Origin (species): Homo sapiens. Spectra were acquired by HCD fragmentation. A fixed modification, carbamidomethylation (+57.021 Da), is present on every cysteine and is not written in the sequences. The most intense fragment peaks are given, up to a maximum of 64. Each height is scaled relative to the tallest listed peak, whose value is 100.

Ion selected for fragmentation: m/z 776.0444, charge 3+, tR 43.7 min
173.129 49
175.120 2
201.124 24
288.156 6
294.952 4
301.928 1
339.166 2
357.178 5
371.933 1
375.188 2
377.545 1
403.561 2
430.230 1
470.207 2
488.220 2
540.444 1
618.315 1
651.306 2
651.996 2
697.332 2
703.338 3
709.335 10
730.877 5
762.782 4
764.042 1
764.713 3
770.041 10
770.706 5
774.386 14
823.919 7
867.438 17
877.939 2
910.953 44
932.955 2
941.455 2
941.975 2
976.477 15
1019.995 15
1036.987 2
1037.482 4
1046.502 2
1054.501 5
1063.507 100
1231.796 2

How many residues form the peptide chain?
It has 21 residues.

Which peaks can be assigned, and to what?
ion	m/z
a2	173.129
y1	175.120
b2	201.124
b3	288.156
b4-H2O	357.178
b4	375.188
b5-H2O	488.220
y19^3	709.335
y12^2	730.877
precursor-H2O^3	770.041
y13^2	774.386
y14^2	823.919
y15^2	867.438
y16^2	910.953
y17^2	976.477
y18^2	1019.995
y19-H2O^2	1054.501
y19^2	1063.507

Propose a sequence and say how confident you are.
SISSMSSVSSVLDEKDDDRIR, confident, 99%